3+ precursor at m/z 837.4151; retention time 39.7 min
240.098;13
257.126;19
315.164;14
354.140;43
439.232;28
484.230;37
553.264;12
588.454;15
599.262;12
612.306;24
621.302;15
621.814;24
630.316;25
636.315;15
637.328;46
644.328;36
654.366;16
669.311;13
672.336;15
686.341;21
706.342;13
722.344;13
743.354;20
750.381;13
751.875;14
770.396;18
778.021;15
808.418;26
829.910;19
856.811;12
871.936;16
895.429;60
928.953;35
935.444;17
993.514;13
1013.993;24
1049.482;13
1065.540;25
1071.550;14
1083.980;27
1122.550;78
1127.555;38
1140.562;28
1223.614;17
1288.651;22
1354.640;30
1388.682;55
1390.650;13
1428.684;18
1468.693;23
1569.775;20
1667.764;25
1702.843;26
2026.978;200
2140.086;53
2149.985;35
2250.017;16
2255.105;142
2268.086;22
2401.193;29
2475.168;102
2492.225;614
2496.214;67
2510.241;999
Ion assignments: 2510.24 -> parent | 2026.98 -> y18 | 1122.55 -> y10 | 895.43 -> y7 | 1388.68 -> b12 | 2140.09 -> y19 | 637.33 -> b6-NH3 | 354.14 -> b3-NH3 | 1127.56 -> y20^2 | 644.33 -> b11^2 | 928.95 -> y16^2 | 1140.56 -> b10 | 808.42 -> b15^2 | 1702.84 -> b16 | 1065.54 -> y9 | 612.31 -> y11^2 | 1013.99 -> y18^2 | 686.34 -> b12-NH3^2 | 743.35 -> b14-NH3^2 | 257.13 -> b2 | 1428.68 -> b13-NH3 | 1223.61 -> y11 | 2250.02 -> b20-NH3 | 654.37 -> b6 | 751.88 -> b14^2 | 240.10 -> b2-NH3 | 553.26 -> y10-NH3^2
Assignment: QQNIGLDKENFTGGISYNWTPK, probability 99%
Modifications: none; Chemical formula: C112H168N30O36; Explained intensity: 56%; Cleavages seen: 11 of 21; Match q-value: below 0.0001; Protein: Surface antigen (SAMN05444388_101477, A0A1M5GMC7); Precursor neutral mass: 2509.223 Da; Order not shown by the fragments: G5-L6, D7-N10, Y17-K22

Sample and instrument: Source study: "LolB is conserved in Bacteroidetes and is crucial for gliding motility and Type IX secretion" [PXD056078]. The sample derives from Flavobacterium johnsoniae. The digesting enzyme was trypsin. Which instrument? timsTOF Pro.